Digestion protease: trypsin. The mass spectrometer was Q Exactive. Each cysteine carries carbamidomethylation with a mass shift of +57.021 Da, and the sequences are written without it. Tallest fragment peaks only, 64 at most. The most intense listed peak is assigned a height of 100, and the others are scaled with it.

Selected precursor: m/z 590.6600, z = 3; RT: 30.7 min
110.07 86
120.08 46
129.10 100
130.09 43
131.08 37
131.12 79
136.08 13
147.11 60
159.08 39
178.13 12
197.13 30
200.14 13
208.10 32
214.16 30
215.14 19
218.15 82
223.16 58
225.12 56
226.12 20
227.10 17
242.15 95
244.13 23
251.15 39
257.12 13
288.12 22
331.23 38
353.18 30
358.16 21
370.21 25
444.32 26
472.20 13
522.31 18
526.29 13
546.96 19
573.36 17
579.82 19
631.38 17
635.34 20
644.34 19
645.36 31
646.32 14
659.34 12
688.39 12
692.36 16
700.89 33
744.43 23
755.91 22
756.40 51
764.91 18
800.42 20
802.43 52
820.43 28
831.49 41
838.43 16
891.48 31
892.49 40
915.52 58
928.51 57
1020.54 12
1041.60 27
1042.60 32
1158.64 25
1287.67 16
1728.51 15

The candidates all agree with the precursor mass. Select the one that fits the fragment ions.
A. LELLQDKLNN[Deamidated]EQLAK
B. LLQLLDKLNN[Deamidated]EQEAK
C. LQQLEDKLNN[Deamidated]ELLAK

Choose C, LQQLEDKLNN[Deamidated]ELLAK.

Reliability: 98%
Marked peaks:
* 147.11 = y1
* 218.15 = y2
* 331.23 = y3
* 444.32 = y4
* 573.36 = y5
* 688.39 = y6
* 802.43 = y7
* 915.52 = y8
* 522.31 = y9++
* 1158.64 = y10
* 579.82 = y10++
* 1287.67 = y11
* 644.34 = y11++
* 700.89 = y12++
* 764.91 = y13++
* 242.15 = b2
* 370.21 = b3
* 129.10 = y1-H2O
* 130.09 = y1-NH3
* 200.14 = y2-H2O
* 635.34 = y11-H2O++
* 755.91 = y13-H2O++
* 756.40 = y13-NH3++
* 820.43 = y14-NH3++
* 225.12 = b2-NH3
* 353.18 = b3-NH3
* 838.43 = b7-NH3
* 214.16 = a2
* 244.13 = int DK
* 257.12 = int QQ
* 358.16 = int LED
* 472.20 = int LNN[Deamidated]E